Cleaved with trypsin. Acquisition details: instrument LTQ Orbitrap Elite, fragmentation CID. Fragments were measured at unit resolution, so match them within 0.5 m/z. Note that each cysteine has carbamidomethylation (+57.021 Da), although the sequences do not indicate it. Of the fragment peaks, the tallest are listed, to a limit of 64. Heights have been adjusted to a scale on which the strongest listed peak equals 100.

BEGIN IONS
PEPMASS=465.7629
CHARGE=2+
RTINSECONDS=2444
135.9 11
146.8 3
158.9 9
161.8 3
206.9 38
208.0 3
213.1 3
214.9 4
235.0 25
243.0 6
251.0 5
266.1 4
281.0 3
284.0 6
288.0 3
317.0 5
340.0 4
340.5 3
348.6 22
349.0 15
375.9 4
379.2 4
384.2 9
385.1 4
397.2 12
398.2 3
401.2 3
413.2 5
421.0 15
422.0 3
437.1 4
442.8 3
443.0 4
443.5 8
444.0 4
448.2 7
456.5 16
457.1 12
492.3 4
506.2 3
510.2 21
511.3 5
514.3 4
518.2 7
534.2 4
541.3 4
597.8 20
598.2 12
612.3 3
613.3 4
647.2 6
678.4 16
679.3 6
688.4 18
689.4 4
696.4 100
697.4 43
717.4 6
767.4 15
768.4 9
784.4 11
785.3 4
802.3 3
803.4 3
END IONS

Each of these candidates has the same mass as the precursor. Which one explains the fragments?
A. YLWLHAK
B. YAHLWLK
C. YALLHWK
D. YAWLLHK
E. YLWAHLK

(D)
Matched b and y ions per candidate: 5 for A, 8 for B, 8 for C, 13 for D and 7 for E.

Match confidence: 99%
Assigned peaks: 206.9: a2, 235.0: b2, 266.1: y2-H2O, 284.0: y2, 348.6: y5^2+, 379.2: y3-H2O, 384.2: y6^2+, 397.2: y3, 398.2: y3 13C, 421.0: b3, 422.0: b3 13C, 456.5: precursor-H2O^2+, 506.2: a4, 510.2: y4, 511.3: y4 13C, 534.2: b4, 647.2: b5, 678.4: y5-H2O, 696.4: y5, 697.4: y5 13C, 767.4: y6, 768.4: y6 13C, 784.4: b6, 785.3: b6 13C